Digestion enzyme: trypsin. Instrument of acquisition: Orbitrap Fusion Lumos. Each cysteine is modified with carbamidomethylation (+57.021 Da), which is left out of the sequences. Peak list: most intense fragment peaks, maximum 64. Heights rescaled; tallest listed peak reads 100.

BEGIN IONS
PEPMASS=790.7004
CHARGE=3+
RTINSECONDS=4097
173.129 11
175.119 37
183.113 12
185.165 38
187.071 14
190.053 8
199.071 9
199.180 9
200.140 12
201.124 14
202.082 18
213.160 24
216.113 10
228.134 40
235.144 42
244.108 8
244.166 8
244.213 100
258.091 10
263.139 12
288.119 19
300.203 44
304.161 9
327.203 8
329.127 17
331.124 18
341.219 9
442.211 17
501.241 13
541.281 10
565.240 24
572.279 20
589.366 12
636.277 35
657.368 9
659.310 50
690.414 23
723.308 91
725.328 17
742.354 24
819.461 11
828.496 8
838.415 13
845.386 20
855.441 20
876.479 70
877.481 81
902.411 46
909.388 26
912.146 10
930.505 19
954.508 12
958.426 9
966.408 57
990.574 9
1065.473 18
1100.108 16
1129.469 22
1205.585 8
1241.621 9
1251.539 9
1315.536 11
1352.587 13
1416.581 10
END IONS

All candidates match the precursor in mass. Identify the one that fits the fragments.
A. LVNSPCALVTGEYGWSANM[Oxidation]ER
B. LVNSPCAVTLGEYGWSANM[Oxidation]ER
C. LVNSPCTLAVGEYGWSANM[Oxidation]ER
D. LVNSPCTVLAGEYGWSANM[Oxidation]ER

Option A. Counting the matched b and y ions gives 16 for A, 13 for B, 12 for C and 12 for D.

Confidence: 0.99
Fragment ions: 723.308 is y6, 966.408 is y8, 659.310 is y6-CH4SO, 902.411 is y8-CH4SO, 185.165 is a2, 175.119 is y1, 636.277 is y5, 909.388 is y7, 565.240 is y4, 742.354 is b7, 213.160 is b2, 1129.469 is y9, 855.441 is b8, 845.386 is y7-CH4SO, 572.279 is y5-CH4SO, 288.119 is int(TGE), 1065.473 is y9-CH4SO, 442.211 is int(PCAL), 725.328 is b7-NH3, 329.127 is int(PCA), 1352.587 is y12-CH4SO, 501.241 is y4-CH4SO, 838.415 is b8-NH3, 954.508 is b9, 1315.536 is y11, 1416.581 is y12, 541.281 is int(PCALV), 1251.539 is y11-CH4SO, 1241.621 is b12, 304.161 is y2, 327.203 is b3
Likely also present: YVNDLHNSFSNSLGETSTLLR, 3+, precursor 789.72. Ions: 263.139 is b2, 589.366 is y5, 690.414 is y6, 819.461 is y7, 876.479 is y8